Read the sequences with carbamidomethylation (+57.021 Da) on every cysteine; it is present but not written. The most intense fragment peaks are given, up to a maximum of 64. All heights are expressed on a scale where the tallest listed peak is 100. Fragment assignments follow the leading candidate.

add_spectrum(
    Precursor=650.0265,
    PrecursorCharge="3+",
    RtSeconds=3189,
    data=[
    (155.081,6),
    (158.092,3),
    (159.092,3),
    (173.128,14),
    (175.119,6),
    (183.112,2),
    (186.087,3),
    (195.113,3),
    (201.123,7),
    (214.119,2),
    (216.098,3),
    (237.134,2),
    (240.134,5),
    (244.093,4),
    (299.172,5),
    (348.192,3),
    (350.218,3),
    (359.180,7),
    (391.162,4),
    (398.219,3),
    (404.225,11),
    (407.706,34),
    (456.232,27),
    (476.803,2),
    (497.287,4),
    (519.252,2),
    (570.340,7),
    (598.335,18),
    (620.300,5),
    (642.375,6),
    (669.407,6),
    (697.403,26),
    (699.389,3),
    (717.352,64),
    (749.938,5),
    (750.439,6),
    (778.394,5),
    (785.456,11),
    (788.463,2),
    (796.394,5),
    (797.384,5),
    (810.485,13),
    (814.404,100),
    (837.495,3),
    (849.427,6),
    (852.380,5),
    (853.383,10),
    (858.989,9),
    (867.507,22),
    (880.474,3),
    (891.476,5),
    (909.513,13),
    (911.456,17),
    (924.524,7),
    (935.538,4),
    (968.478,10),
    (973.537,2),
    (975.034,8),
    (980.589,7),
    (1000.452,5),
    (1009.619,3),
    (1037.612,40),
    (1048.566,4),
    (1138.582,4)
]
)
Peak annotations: y1 175.119; y3 404.225; y4 519.252; y5 620.300; y6 717.352; y6^2 359.180; y7 814.404; y7^2 407.706; y8 911.456; y8^2 456.232; y9 968.478; y11 1138.582; b2 201.123; b3 348.192; b5 598.335; b6 697.403; b7 810.485; b8 867.507; b9 980.589; b10 1037.612; y1-NH3 158.092; y7-H2O 796.394; y7-NH3 797.384; b2-H2O 183.112; a2 173.128; a5 570.340; a6 669.407; a10 1009.619; int. GP 155.081; int. PP 195.113; int. HV 237.134; int. LHV 350.218; int. FLH 398.219; int. FLHV 497.287
Assignment: SLFLHVIGLGPPPTDTQR (secure)
Calculated monoisotopic mass: 1947.0578 Da; Error: -0.1 ppm; Backbone bonds with an ion: 14 of 17; Order not shown by the fragments: S1-L2, L4-H5, T16-Q17

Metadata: Sampled organism(s): Drosophila melanogaster. Experimental condition: material: ovary; genotype: transgenic Zucchini-TurboID; treatment: bait: Zucchini-TurboID; extract: streptavidin-enriched biotinylated peptides. Enzyme: trypsin. The fragmentation method was HCD, and the measurements were made on Orbitrap Eclipse.